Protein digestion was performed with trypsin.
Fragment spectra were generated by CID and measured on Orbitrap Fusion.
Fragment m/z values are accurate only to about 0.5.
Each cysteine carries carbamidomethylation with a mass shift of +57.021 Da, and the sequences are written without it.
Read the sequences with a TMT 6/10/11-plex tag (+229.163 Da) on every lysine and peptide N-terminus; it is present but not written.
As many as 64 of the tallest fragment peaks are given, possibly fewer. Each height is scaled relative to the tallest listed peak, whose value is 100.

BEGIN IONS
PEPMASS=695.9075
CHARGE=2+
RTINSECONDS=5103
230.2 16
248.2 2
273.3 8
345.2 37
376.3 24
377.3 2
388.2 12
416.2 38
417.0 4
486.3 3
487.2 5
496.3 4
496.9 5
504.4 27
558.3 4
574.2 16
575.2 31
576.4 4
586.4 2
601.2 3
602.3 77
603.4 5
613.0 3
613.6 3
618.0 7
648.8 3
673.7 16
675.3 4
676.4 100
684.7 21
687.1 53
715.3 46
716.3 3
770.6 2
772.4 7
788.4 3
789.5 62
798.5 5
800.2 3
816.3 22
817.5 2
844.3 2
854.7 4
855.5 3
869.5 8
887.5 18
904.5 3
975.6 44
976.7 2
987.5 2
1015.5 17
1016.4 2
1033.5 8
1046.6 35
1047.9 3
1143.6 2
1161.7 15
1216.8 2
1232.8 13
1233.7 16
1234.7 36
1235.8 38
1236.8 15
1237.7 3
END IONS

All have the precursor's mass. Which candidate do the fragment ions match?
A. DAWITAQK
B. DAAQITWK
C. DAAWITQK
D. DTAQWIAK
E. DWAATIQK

(A)
Matched b and y ion counts: 14 for A, 9 for B, 11 for C, 4 for D and 9 for E.

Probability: 99%
Interpreted peaks: 345.2 -> b1 | 376.3 -> y1 | 377.3 -> y1+i | 388.2 -> a2 | 416.2 -> b2 | 417.0 -> b2+i | 486.3 -> y2-H2O | 487.2 -> y2-NH3 | 504.4 -> y2 | 558.3 -> y3-NH3 | 574.2 -> a3 | 575.2 -> y3 | 576.4 -> y3+i | 602.3 -> b3 | 603.4 -> b3+i | 676.4 -> y4 | 687.1 -> precursor-H2O(2+) | 715.3 -> b4 | 716.3 -> b4+i | 772.4 -> y5-NH3 | 788.4 -> a5 | 789.5 -> y5 | 798.5 -> b5-H2O | 816.3 -> b5 | 817.5 -> b5+i | 869.5 -> b6-H2O | 887.5 -> b6 | 975.6 -> y6 | 976.7 -> y6+i | 987.5 -> a7 | 1015.5 -> b7 | 1016.4 -> b7+i | 1046.6 -> y7